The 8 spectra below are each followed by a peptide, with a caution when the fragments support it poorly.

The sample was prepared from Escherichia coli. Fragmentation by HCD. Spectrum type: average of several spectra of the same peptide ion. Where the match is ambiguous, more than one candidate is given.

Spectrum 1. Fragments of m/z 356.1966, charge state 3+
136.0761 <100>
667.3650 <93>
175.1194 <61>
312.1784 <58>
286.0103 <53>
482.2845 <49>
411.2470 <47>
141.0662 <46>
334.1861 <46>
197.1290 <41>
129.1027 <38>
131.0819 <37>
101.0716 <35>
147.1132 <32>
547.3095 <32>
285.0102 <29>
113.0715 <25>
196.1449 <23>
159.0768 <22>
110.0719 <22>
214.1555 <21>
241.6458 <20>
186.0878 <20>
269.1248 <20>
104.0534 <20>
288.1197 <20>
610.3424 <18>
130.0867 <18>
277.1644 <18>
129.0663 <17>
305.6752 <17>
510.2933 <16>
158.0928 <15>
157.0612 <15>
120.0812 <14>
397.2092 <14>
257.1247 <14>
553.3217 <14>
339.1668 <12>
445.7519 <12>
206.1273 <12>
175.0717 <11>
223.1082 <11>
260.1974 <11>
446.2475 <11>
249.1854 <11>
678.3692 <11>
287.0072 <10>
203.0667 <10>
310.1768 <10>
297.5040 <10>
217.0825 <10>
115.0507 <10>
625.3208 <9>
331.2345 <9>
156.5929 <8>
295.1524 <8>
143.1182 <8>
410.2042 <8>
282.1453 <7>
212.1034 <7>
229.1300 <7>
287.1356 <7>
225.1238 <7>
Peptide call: GTQIGGAAVHR
Chance of being right: 99%
Identified fragments:
136.0761 <100> "?"
667.3650 <93> "y7"
175.1194 <61> "y1"
312.1784 <58> "y2"
286.0103 <53> "?"
482.2845 <49> "y4"
411.2470 <47> "y3"
141.0662 <46> "b2-H2O"
334.1861 <46> "y7(2+)"
197.1290 <41> "?"
129.1027 <38> "?"
131.0819 <37> "a2"
101.0716 <35> "imm Q"
147.1132 <32> "?"
547.3095 <32> "?"
285.0102 <29> "?"
113.0715 <25> "?"
196.1449 <23> "?"
159.0768 <22> "b2"
110.0719 <22> "imm H"
214.1555 <21> "?"
241.6458 <20> "y4(2+)"
186.0878 <20> "int GGA"
269.1248 <20> "b3-H2O"
104.0534 <20> "?"
288.1197 <20> "?"
610.3424 <18> "y6"
130.0867 <18> "?"
277.1644 <18> "y5(2+)"
129.0663 <17> "int GA"
305.6752 <17> "y6(2+)"
510.2933 <16> "?"
158.0928 <15> "y1-NH3"
157.0612 <15> "?"
120.0812 <14> "?"
397.2092 <14> "?"
257.1247 <14> "int GGAA"
553.3217 <14> "y5"
339.1668 <12> "?"
445.7519 <12> "?"
206.1273 <12> "y3(2+)"
175.0717 <11> "?"
223.1082 <11> "?"
260.1974 <11> "?"
446.2475 <11> "y9-NH3(2+)"
249.1854 <11> "?"
678.3692 <11> "?"
287.0072 <10> "?"
203.0667 <10> "?"
310.1768 <10> "?"
297.5040 <10> "?"
217.0825 <10> "?"
115.0507 <10> "int GG"
625.3208 <9> "?"
331.2345 <9> "?"
156.5929 <8> "y2(2+)"
295.1524 <8> "y2-NH3"
143.1182 <8> "?"
410.2042 <8> "?"
282.1453 <7> "?"
212.1034 <7> "?"
229.1300 <7> "?"
287.1356 <7> "b3"
225.1238 <7> "?"

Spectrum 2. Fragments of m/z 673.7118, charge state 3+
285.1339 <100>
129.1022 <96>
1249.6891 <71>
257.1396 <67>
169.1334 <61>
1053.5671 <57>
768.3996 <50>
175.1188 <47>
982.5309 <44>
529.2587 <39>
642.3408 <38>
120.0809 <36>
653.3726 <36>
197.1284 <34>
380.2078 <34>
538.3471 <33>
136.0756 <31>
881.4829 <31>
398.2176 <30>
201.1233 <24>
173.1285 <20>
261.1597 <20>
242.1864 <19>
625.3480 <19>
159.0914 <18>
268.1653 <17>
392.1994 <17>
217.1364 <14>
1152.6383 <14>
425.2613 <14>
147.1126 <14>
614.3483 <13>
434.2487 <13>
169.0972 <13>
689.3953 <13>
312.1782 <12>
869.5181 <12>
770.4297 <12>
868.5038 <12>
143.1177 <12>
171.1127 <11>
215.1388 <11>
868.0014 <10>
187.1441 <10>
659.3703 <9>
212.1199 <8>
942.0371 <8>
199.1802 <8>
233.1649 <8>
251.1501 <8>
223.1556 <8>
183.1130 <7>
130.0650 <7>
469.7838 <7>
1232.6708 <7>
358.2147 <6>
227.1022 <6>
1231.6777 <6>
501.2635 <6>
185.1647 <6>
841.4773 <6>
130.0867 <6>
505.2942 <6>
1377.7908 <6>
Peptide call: HFLMIKPVATLDDILHR
Chance of being right: 99%
Identified fragments:
285.1339 <100> "b2"
129.1022 <96> "?"
1249.6891 <71> "y11"
257.1396 <67> "a2"
169.1334 <61> "int PV-CO"
1053.5671 <57> "y9"
768.3996 <50> "y6"
175.1188 <47> "y1"
982.5309 <44> "y8"
529.2587 <39> "b4"
642.3408 <38> "b5"
120.0809 <36> "imm F"
653.3726 <36> "y5"
197.1284 <34> "int PV"
380.2078 <34> "b3-H2O"
538.3471 <33> "y4"
136.0756 <31> "?"
881.4829 <31> "y7"
398.2176 <30> "b3"
201.1233 <24> "?"
173.1285 <20> "?"
261.1597 <20> "y4-NH3(2+)"
242.1864 <19> "int IK"
625.3480 <19> "y11(2+)"
159.0914 <18> "?"
268.1653 <17> "int PVA"
392.1994 <17> "int FLM"
217.1364 <14> "?"
1152.6383 <14> "y10"
425.2613 <14> "y3"
147.1126 <14> "?"
614.3483 <13> "a5"
434.2487 <13> "b7(2+)"
169.0972 <13> "?"
689.3953 <13> "y12(2+)"
312.1782 <12> "y2"
869.5181 <12> "?"
770.4297 <12> "?"
868.5038 <12> "y15(2+)+i"
143.1177 <12> "int VA-CO"
171.1127 <11> "int VA"
215.1388 <11> "int TL"
868.0014 <10> "y15(2+)"
187.1441 <10> "int TL-CO"
659.3703 <9> "?"
212.1199 <8> "?"
942.0371 <8> "?"
199.1802 <8> "?"
233.1649 <8> "?"
251.1501 <8> "int LH"
223.1556 <8> "int LH-CO"
183.1130 <7> "?"
130.0650 <7> "?"
469.7838 <7> "?"
1232.6708 <7> "y11-NH3"
358.2147 <6> "int LMI"
227.1022 <6> "?"
1231.6777 <6> "y11-H2O"
501.2635 <6> "a4"
185.1647 <6> "?"
841.4773 <6> "?"
130.0867 <6> "?"
505.2942 <6> "?"
1377.7908 <6> "y12"

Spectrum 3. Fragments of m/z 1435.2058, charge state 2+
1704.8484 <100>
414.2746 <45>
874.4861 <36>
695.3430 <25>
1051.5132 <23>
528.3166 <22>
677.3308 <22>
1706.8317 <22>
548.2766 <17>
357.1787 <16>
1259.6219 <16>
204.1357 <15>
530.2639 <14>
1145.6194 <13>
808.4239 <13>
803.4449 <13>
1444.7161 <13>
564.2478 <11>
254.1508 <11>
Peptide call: GITFEFIN(+0.98)ELPYNADNGVAQFNPLGK
Chance of being right: 70%
Could also be: GITFEFINELPYNADN(+0.98)GVAQFNPLGK (15%)
Identified fragments (best match):
1704.8484 <100> "y16"
414.2746 <45> "y4"
874.4861 <36> "y8"
695.3430 <25> "b6"
1051.5132 <23> "?"
528.3166 <22> "y5"
677.3308 <22> "b6-H2O"
1706.8317 <22> "?"
548.2766 <17> "b5"
357.1787 <16> "?"
1259.6219 <16> "y12"
204.1357 <15> "y2"
530.2639 <14> "b5-H2O"
1145.6194 <13> "?"
808.4239 <13> "b7"
803.4449 <13> "y7"
1444.7161 <13> "y14"
564.2478 <11> "?"
254.1508 <11> "b3-H2O"

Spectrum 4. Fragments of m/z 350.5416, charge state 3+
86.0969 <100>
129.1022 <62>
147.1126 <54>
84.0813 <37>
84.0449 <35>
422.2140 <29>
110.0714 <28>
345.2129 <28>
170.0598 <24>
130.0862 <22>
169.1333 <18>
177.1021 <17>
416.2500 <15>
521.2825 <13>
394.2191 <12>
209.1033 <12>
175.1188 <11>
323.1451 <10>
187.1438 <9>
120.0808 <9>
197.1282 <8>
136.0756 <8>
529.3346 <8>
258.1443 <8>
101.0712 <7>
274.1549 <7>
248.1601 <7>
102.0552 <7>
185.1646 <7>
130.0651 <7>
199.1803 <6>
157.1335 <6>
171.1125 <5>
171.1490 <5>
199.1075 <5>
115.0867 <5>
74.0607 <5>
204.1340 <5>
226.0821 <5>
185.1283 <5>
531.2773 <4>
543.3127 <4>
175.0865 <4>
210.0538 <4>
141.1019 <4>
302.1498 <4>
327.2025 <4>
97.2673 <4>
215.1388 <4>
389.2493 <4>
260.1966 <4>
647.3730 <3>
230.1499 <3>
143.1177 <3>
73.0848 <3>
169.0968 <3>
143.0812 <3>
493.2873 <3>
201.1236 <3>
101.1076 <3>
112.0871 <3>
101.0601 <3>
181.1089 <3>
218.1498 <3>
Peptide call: HAGGVVIAPTK
Chance of being right: 99%
Identified fragments:
86.0969 <100> "imm L/I"
129.1022 <62> "y1-H2O"
147.1126 <54> "y1"
84.0813 <37> "imm K-NH3"
84.0449 <35> "?"
422.2140 <29> "b5"
110.0714 <28> "imm H"
345.2129 <28> "y3"
170.0598 <24> "?"
130.0862 <22> "y1-NH3"
169.1333 <18> "?"
177.1021 <17> "?"
416.2500 <15> "y4"
521.2825 <13> "b6"
394.2191 <12> "a5"
209.1033 <12> "b2"
175.1188 <11> "?"
323.1451 <10> "b4"
187.1438 <9> "?"
120.0808 <9> "?"
197.1282 <8> "?"
136.0756 <8> "?"
529.3346 <8> "y5"
258.1443 <8> "?"
101.0712 <7> "?"
274.1549 <7> "?"
248.1601 <7> "y2"
102.0552 <7> "?"
185.1646 <7> "?"
130.0651 <7> "?"
199.1803 <6> "?"
157.1335 <6> "int IA-CO"
171.1125 <5> "int PT-CO"
171.1490 <5> "?"
199.1075 <5> "int PT"
115.0867 <5> "?"
74.0607 <5> "y1(2+)"
204.1340 <5> "?"
226.0821 <5> "?"
185.1283 <5> "int IA"
531.2773 <4> "?"
543.3127 <4> "?"
175.0865 <4> "?"
210.0538 <4> "?"
141.1019 <4> "int AP-CO"
302.1498 <4> "?"
327.2025 <4> "y3-H2O"
97.2673 <4> "?"
215.1388 <4> "?"
389.2493 <4> "?"
260.1966 <4> "?"
647.3730 <3> "?"
230.1499 <3> "y2-H2O"
143.1177 <3> "?"
73.0848 <3> "?"
169.0968 <3> "int AP"
143.0812 <3> "?"
493.2873 <3> "a6"
201.1236 <3> "?"
101.1076 <3> "imm K"
112.0871 <3> "?"
101.0601 <3> "?"
181.1089 <3> "a2"
218.1498 <3> "?"

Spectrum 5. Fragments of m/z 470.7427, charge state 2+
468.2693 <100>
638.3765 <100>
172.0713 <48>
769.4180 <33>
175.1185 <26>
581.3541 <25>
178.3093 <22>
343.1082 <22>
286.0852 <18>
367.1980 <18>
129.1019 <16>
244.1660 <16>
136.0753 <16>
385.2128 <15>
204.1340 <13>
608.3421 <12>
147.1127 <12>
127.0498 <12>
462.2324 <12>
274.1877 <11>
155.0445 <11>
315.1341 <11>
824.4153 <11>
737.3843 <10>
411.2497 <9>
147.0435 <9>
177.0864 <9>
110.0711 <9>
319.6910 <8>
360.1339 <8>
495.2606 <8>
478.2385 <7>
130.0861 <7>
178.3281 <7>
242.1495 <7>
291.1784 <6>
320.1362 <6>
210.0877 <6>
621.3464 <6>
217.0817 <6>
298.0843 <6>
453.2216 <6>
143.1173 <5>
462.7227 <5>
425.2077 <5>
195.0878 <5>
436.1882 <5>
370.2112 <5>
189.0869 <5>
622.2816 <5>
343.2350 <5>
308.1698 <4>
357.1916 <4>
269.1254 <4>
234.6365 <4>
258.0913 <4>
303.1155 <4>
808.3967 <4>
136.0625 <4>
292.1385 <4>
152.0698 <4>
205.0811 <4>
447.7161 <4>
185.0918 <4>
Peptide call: GNMGIGHVR
Chance of being right: 99%
Identified fragments:
468.2693 <100> "y4"
638.3765 <100> "y6"
172.0713 <48> "b2"
769.4180 <33> "y7"
175.1185 <26> "y1"
581.3541 <25> "y5"
178.3093 <22> "?"
343.1082 <22> "b4-NH3"
286.0852 <18> "b3-NH3"
367.1980 <18> "?"
129.1019 <16> "?"
244.1660 <16> "?"
136.0753 <16> "?"
385.2128 <15> "y7(2+)"
204.1340 <13> "?"
608.3421 <12> "?"
147.1127 <12> "?"
127.0498 <12> "?"
462.2324 <12> "precursor-NH3(2+)"
274.1877 <11> "y2"
155.0445 <11> "b2-NH3"
315.1341 <11> "?"
824.4153 <11> "?"
737.3843 <10> "?"
411.2497 <9> "y3"
147.0435 <9> "?"
177.0864 <9> "?"
110.0711 <9> "imm H"
319.6910 <8> "y6(2+)"
360.1339 <8> "b4"
495.2606 <8> "?"
478.2385 <7> "?"
130.0861 <7> "?"
178.3281 <7> "?"
242.1495 <7> "?"
291.1784 <6> "y5(2+)"
320.1362 <6> "?"
210.0877 <6> "?"
621.3464 <6> "y6-NH3"
217.0817 <6> "?"
298.0843 <6> "?"
453.2216 <6> "?"
143.1173 <5> "?"
462.7227 <5> "?"
425.2077 <5> "?"
195.0878 <5> "int GH"
436.1882 <5> "?"
370.2112 <5> "?"
189.0869 <5> "?"
622.2816 <5> "?"
343.2350 <5> "?"
308.1698 <4> "int IGH"
357.1916 <4> "?"
269.1254 <4> "?"
234.6365 <4> "y4(2+)"
258.0913 <4> "?"
303.1155 <4> "b3"
808.3967 <4> "?"
136.0625 <4> "?"
292.1385 <4> "?"
152.0698 <4> "?"
205.0811 <4> "?"
447.7161 <4> "?"
185.0918 <4> "?"

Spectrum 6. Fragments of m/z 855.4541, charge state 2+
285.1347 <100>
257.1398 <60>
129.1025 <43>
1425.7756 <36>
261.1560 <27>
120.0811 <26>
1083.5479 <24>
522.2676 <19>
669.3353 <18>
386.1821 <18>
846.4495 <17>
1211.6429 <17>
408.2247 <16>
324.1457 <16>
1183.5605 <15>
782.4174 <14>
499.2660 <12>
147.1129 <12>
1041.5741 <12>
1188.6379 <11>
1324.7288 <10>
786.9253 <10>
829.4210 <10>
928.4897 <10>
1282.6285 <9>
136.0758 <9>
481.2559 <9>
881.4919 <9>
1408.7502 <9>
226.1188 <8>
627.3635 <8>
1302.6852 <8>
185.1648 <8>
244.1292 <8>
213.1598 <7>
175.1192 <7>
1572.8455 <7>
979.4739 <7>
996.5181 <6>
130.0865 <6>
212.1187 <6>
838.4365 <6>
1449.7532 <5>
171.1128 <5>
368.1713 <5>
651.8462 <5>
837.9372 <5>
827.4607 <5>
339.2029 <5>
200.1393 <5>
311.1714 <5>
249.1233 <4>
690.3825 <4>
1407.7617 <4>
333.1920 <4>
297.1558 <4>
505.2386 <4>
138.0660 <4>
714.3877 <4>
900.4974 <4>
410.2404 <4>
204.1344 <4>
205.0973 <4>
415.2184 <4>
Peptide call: HFTLKSDVLFNFNK
Chance of being right: 99%
Identified fragments:
285.1347 <100> "b2"
257.1398 <60> "a2"
129.1025 <43> "y1-H2O"
1425.7756 <36> "y12"
261.1560 <27> "y2"
120.0811 <26> "imm F"
1083.5479 <24> "y9"
522.2676 <19> "y4"
669.3353 <18> "y5"
386.1821 <18> "b3"
846.4495 <17> "precursor-H2O(2+)"
1211.6429 <17> "y10"
408.2247 <16> "y3"
324.1457 <16> "?"
1183.5605 <15> "?"
782.4174 <14> "y6"
499.2660 <12> "b4"
147.1129 <12> "y1"
1041.5741 <12> "b9"
1188.6379 <11> "b10"
1324.7288 <10> "y11"
786.9253 <10> "y13(2+)"
829.4210 <10> "b7"
928.4897 <10> "b8"
1282.6285 <9> "?"
136.0758 <9> "?"
481.2559 <9> "b4-H2O"
881.4919 <9> "y7"
1408.7502 <9> "y12-NH3"
226.1188 <8> "?"
627.3635 <8> "b5"
1302.6852 <8> "b11"
185.1648 <8> "int VL-CO"
244.1292 <8> "y2-NH3"
213.1598 <7> "int VL"
175.1192 <7> "?"
1572.8455 <7> "y13"
979.4739 <7> "?"
996.5181 <6> "y8"
130.0865 <6> "y1-NH3"
212.1187 <6> "?"
838.4365 <6> "?"
1449.7532 <5> "b12"
171.1128 <5> "?"
368.1713 <5> "b3-H2O"
651.8462 <5> "b11(2+)"
837.9372 <5> "?"
827.4607 <5> "?"
339.2029 <5> "?"
200.1393 <5> "?"
311.1714 <5> "?"
249.1233 <4> "int FT"
690.3825 <4> "?"
1407.7617 <4> "y12-H2O"
333.1920 <4> "?"
297.1558 <4> "?"
505.2386 <4> "y4-NH3"
138.0660 <4> "?"
714.3877 <4> "b6"
900.4974 <4> "a8"
410.2404 <4> "?"
204.1344 <4> "?"
205.0973 <4> "?"
415.2184 <4> "b7(2+)"

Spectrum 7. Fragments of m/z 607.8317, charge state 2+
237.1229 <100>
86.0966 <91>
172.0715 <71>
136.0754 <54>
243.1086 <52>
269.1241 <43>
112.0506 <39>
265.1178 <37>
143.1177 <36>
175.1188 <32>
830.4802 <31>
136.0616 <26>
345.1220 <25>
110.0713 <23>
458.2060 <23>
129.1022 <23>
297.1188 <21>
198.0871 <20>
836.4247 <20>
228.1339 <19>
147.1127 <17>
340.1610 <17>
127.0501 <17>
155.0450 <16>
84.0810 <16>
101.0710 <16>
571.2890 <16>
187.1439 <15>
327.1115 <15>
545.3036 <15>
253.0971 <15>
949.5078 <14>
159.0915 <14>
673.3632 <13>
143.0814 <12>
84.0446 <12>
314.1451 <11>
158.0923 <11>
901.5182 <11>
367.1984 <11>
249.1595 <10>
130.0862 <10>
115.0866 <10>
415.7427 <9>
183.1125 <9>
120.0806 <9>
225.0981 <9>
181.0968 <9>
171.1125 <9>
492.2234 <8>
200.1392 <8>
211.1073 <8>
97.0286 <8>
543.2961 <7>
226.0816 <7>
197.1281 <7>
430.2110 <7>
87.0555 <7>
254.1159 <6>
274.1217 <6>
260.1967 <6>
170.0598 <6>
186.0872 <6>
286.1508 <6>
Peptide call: GNAAAPSC(+57.02)ILLK
Chance of being right: 99%
Identified fragments:
237.1229 <100> "?"
86.0966 <91> "imm L/I"
172.0715 <71> "b2"
136.0754 <54> "?"
243.1086 <52> "b3"
269.1241 <43> "?"
112.0506 <39> "?"
265.1178 <37> "?"
143.1177 <36> "?"
175.1188 <32> "?"
830.4802 <31> "y7"
136.0616 <26> "?"
345.1220 <25> "int PSC(+57.02)"
110.0713 <23> "?"
458.2060 <23> "int PSC(+57.02)I"
129.1022 <23> "y1-H2O"
297.1188 <21> "b4-NH3"
198.0871 <20> "?"
836.4247 <20> "?"
228.1339 <19> "?"
147.1127 <17> "y1"
340.1610 <17> "?"
127.0501 <17> "?"
155.0450 <16> "b2-NH3"
84.0810 <16> "imm K-NH3"
101.0710 <16> "?"
571.2890 <16> "int PSC(+57.02)IL"
187.1439 <15> "?"
327.1115 <15> "int PSC(+57.02)-H2O"
545.3036 <15> "?"
253.0971 <15> "?"
949.5078 <14> "?"
159.0915 <14> "?"
673.3632 <13> "?"
143.0814 <12> "?"
84.0446 <12> "?"
314.1451 <11> "b4"
158.0923 <11> "?"
901.5182 <11> "y8"
367.1984 <11> "?"
249.1595 <10> "?"
130.0862 <10> "y1-NH3"
115.0866 <10> "?"
415.7427 <9> "y7(2+)"
183.1125 <9> "?"
120.0806 <9> "?"
225.0981 <9> "b3-H2O"
181.0968 <9> "?"
171.1125 <9> "?"
492.2234 <8> "?"
200.1392 <8> "?"
211.1073 <8> "?"
97.0286 <8> "?"
543.2961 <7> "?"
226.0816 <7> "b3-NH3"
197.1281 <7> "?"
430.2110 <7> "?"
87.0555 <7> "imm N"
254.1159 <6> "?"
274.1217 <6> "?"
260.1967 <6> "y2"
170.0598 <6> "?"
186.0872 <6> "?"
286.1508 <6> "a4"

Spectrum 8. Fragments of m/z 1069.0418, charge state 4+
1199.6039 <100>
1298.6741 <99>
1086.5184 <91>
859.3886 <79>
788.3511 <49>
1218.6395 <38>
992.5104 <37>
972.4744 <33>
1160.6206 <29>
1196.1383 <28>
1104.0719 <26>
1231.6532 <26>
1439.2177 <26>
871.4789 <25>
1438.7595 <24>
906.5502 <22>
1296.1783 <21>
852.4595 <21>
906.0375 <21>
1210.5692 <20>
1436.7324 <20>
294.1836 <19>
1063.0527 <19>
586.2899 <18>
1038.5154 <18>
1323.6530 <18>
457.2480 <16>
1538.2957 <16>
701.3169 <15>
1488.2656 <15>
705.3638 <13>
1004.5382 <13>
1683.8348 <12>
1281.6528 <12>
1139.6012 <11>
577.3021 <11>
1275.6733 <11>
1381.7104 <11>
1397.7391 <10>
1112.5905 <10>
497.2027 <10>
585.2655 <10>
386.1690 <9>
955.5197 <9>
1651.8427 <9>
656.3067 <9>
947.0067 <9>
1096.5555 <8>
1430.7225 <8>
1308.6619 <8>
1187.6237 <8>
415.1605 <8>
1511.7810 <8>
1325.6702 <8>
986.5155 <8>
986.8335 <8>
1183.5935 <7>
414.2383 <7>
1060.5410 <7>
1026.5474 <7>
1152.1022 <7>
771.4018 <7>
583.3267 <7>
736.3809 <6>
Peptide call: GKDLYQFWGDIITNKLNEALAAQGDNVVINLASDEYFK
Chance of being right: 99%
Identified fragments:
1199.6039 <100> "y10"
1298.6741 <99> "y11"
1086.5184 <91> "y9"
859.3886 <79> "y7"
788.3511 <49> "y6"
1218.6395 <38> "?"
992.5104 <37> "b27(3+)"
972.4744 <33> "y8"
1160.6206 <29> "b20(2+)"
1196.1383 <28> "b21(2+)"
1104.0719 <26> "b19(2+)"
1231.6532 <26> "b22(2+)"
1439.2177 <26> "?"
871.4789 <25> "?"
1438.7595 <24> "?"
906.5502 <22> "?"
1296.1783 <21> "?"
852.4595 <21> "?"
906.0375 <21> "?"
1210.5692 <20> "b10"
1436.7324 <20> "b12"
294.1836 <19> "y2"
1063.0527 <19> "?"
586.2899 <18> "y4"
1038.5154 <18> "b8"
1323.6530 <18> "b11"
457.2480 <16> "y3"
1538.2957 <16> "?"
701.3169 <15> "y5"
1488.2656 <15> "b27(2+)"
705.3638 <13> "b6"
1004.5382 <13> "?"
1683.8348 <12> "y15"
1281.6528 <12> "y11-NH3"
1139.6012 <11> "?"
577.3021 <11> "b5"
1275.6733 <11> "?"
1381.7104 <11> "b25(2+)"
1397.7391 <10> "y12"
1112.5905 <10> "?"
497.2027 <10> "?"
585.2655 <10> "?"
386.1690 <9> "y6-NH3(2+)"
955.5197 <9> "?"
1651.8427 <9> "b14"
656.3067 <9> "?"
947.0067 <9> "b16(2+)"
1096.5555 <8> "?"
1430.7225 <8> "?"
1308.6619 <8> "?"
1187.6237 <8> "b21-NH3(2+)"
415.1605 <8> "int QGDN"
1511.7810 <8> "y13"
1325.6702 <8> "?"
986.5155 <8> "?"
986.8335 <8> "?"
1183.5935 <7> "?"
414.2383 <7> "b4"
1060.5410 <7> "y20-H2O(2+)"
1026.5474 <7> "?"
1152.1022 <7> "b20-NH3(2+)"
771.4018 <7> "?"
583.3267 <7> "?"
736.3809 <6> "b19(3+)"